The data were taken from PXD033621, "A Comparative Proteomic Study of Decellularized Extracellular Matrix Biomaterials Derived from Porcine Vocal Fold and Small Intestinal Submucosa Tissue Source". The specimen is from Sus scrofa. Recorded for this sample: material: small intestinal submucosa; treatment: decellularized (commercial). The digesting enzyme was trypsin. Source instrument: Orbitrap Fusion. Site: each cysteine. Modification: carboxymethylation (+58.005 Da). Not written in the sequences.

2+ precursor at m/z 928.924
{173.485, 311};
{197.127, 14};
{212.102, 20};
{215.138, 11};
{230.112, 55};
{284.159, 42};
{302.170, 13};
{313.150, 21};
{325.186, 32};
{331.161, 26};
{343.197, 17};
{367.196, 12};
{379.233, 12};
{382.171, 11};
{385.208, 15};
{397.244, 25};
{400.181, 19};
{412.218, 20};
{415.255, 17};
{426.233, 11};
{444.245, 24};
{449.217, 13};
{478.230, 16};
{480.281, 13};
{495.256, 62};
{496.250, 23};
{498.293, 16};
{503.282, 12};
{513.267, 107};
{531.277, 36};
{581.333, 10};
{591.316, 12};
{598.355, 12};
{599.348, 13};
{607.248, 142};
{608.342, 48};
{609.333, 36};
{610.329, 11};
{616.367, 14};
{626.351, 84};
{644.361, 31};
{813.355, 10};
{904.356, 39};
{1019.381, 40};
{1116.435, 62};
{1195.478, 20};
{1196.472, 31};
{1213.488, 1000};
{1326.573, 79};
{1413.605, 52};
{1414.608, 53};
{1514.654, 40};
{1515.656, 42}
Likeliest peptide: ITQTSLPPDM(+31.99)YECLR - 85%
Formula: C78H125N19O29S2; Monoisotopic mass: 1855.8332 Da; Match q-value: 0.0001; Stretches of unproven order: I1-T2, M10-E12, C13-R15
Labelled peaks:
1213.488: y9
607.248: y9(2+)
513.267: b5-H2O
626.351: b6-H2O
1326.573: y10
1116.435: y8
230.112: int(TQ)
1414.608: y11 iso1
1413.605: y11
284.159: int(TSL-H2O)
1515.656: y12 iso1
1019.381: y7
1514.654: y12
904.356: y6
531.277: b5
325.186: b3-H2O
644.361: b6
331.161: int(TQT)
444.245: b4
313.150: int(TQT-H2O)
1195.478: y9-H2O
212.102: int(TQ-H2O)
343.197: b3
616.367: a6
197.127: b2-H2O
302.170: int(TSL)
449.217: y3
503.282: a5
426.233: b4-H2O
215.138: b2